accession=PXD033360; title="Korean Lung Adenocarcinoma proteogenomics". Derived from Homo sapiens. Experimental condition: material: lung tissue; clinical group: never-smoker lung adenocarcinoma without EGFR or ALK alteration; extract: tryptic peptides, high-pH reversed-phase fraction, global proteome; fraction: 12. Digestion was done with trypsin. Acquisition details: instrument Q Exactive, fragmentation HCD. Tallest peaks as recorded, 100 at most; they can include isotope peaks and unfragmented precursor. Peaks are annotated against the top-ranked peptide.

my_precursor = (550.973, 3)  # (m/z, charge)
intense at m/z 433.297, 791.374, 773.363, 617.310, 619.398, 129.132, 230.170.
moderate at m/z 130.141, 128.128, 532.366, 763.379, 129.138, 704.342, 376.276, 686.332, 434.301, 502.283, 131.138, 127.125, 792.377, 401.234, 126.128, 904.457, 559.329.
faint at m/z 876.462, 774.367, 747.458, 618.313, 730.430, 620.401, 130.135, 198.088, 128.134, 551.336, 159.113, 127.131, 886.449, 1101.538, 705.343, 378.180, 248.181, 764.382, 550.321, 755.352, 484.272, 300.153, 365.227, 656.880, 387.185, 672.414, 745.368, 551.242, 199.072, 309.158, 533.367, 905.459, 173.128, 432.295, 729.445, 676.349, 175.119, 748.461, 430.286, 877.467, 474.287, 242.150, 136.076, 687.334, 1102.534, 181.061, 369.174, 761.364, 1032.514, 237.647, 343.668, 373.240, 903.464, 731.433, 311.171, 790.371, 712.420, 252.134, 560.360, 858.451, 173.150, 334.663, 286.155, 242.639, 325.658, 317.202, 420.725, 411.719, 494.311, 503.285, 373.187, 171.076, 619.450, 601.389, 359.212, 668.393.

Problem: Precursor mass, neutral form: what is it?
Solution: 1649.897 Da, where the mass equals 3 times (m/z − 1.00728).

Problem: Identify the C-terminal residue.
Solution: The residue is lysine (K).

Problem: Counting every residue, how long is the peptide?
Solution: Length: 12 residues.

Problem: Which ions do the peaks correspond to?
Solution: 126.128 is tag reporter, 127.125 is tag reporter, 127.131 is tag reporter, 128.128 is tag reporter, 128.134 is tag reporter, 129.132 is tag reporter, 129.138 is tag reporter, 130.135 is tag reporter, 130.141 is tag reporter, 131.138 is tag reporter, 230.170 is whole tag, 242.150 is internal-LQ, 365.227 is y5-H2O++, 373.240 is a2, 376.276 is y1, 401.234 is b2, 433.297 is y2, 434.301 is y2 iso1, 474.287 is y7++, 484.272 is b3-H2O, 502.283 is b3, 503.285 is b3 iso1, 532.366 is y3, 533.367 is y3 iso1, 601.389 is y4-H2O, 617.310 is b4, 618.313 is b4 iso1, 619.398 is y4, 620.401 is y4 iso1, 676.349 is a5, 686.332 is b5-H2O, 687.334 is b5-H2O iso1, 704.342 is b5, 705.343 is b5 iso1, 729.445 is y5-H2O, 730.430 is y5-NH3, 731.433 is y5-NH3 iso1, 747.458 is y5, 748.461 is y5 iso1, 763.379 is a6, 764.382 is a6 iso1, 773.363 is b6-H2O, 774.367 is b6-H2O iso1, 791.374 is b6, 792.377 is b6 iso1, 876.462 is a7, 877.467 is a7 iso1, 886.449 is b7-H2O, 904.457 is b7, 905.459 is b7 iso1, 1032.514 is b8, 1101.538 is b9-H2O, 1102.534 is b9-H2O iso1

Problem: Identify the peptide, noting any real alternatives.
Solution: (tmt)-GNTDSSLQSVGK(tmt)
Est. probability: 99%

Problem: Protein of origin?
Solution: A-kinase anchor protein 13 (AKAP13, Q12802), residues 888 to 899.

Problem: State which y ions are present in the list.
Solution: y1, y2, y3, y4, y5 and y7.

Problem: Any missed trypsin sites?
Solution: The peptide contains none.